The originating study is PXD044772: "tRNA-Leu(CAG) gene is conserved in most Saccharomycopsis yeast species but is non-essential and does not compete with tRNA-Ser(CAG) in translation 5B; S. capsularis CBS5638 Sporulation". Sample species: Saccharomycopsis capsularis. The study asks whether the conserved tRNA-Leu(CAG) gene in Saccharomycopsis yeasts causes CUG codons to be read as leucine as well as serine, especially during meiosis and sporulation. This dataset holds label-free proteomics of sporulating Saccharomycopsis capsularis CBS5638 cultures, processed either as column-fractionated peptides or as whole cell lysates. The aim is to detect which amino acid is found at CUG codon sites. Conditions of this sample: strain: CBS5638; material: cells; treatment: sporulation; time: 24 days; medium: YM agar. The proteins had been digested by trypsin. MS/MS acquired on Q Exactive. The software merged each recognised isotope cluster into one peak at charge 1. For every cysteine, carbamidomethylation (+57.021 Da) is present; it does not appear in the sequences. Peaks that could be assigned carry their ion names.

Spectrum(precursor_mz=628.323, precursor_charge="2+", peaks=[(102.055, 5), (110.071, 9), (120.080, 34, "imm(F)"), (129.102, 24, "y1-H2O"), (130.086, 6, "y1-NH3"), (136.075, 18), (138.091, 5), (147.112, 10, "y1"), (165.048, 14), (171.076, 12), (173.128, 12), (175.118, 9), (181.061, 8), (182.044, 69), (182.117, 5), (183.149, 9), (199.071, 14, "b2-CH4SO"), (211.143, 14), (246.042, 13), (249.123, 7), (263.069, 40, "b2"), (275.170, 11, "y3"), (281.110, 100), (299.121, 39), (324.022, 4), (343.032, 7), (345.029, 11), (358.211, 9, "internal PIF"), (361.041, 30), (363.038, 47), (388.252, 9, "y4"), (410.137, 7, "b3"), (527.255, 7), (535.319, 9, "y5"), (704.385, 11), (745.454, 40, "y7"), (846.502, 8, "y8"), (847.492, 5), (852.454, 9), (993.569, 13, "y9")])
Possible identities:
1) DM[+15.9949]FTPIFLGAK (0.99)
Modified residues: oxidation on M2
Elemental formula: C59H90N12O16S
Cleavages seen: 7 of 10
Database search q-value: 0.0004
Source protein: Alpha-aminoadipate reductase (DASC09_018880, A0AAV5QI91)
Neutral mass: 1254.631 Da